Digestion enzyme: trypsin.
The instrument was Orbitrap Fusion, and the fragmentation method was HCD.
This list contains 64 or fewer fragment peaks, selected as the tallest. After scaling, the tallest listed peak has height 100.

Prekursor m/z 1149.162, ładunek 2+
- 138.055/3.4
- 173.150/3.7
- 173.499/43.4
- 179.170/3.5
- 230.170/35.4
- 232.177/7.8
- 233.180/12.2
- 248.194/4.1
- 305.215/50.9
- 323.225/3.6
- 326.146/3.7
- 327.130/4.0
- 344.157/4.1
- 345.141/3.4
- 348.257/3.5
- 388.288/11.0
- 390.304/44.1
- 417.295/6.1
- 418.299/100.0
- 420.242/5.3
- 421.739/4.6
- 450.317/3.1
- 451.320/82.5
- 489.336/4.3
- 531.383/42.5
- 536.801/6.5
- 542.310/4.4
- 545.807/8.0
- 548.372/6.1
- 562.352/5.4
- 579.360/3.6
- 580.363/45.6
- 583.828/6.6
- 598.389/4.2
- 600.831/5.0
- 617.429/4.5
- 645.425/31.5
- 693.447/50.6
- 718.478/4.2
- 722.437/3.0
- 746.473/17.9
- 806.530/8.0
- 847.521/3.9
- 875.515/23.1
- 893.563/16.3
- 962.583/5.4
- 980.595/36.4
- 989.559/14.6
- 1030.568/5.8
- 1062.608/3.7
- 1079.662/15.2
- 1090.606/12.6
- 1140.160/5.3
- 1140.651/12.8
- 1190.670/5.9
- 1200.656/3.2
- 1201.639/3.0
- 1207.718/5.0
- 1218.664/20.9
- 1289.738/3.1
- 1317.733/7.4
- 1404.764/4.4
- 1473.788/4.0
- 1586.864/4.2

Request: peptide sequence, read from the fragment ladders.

Precursor: m/z 1149.162; charge: 2+; neutral mass: 2296.309 Da.

y ladder as read from the C-terminus, with water plus a proton (19.018) as the base:
y1 451.320: +432.302 = K(+304.21)
y2 580.363: +129.043 = E
y3 693.447: +113.084 = L/I
y4 806.530: +113.083 = L/I
y5 893.563: +87.033 = S
y6 980.595: +87.032 = S
y7 1079.662: +99.067 = V
y8 1207.718: +128.056 = Q
Mass difference, last y ion to MH+: 1089.60 = residues not identified by this step

b ladder, starting at 1.007 for a proton, read from the N-terminus:
b1 418.299: +417.292 = L/I with the terminal +304.21
b2 531.383: +113.084 = L/I
b3 645.425: +114.042 = N
b4 746.473: +101.048 = T
b5 875.515: +129.042 = E
b6 989.559: +114.044 = N
b7 1090.606: +101.047 = T
b8 1218.664: +128.058 = Q
b9 1317.733: +99.069 = V
b10 1404.764: +87.031 = S

Peptide match (tmtpro)-ILNTENTQVSSIIEK(tmtpro); calc. mass 2296.314 Da. Note that the steps do not separate L from I.

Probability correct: 99%
Interpreted peaks: b1 (418.299), y1 (451.320), whole tag (305.215), y3 (693.447), y2 (580.363), a1 (390.304), b2 (531.383), y6 (980.595), b3 (645.425), b5 (875.515), b8 (1218.664), b4 (746.473), y5 (893.563), y7 (1079.662), b6 (989.559), prec-NH3++ (1140.651), b7 (1090.606), y4 (806.530), b9 (1317.733), a8 (1190.670), y6-H2O (962.583), y2-H2O (562.352), prec-H2O++ (1140.160), y8 (1207.718), a3 (617.429), b10 (1404.764), b12-H2O (1586.864), a4 (718.478), int NTQ (344.157), b11-H2O (1473.788), int NTE-H2O (327.130), a5 (847.521), int NTQ-H2O (326.146), a7 (1062.608), int NTE (345.141), b8-H2O (1200.656), a9 (1289.738), b8-NH3 (1201.639)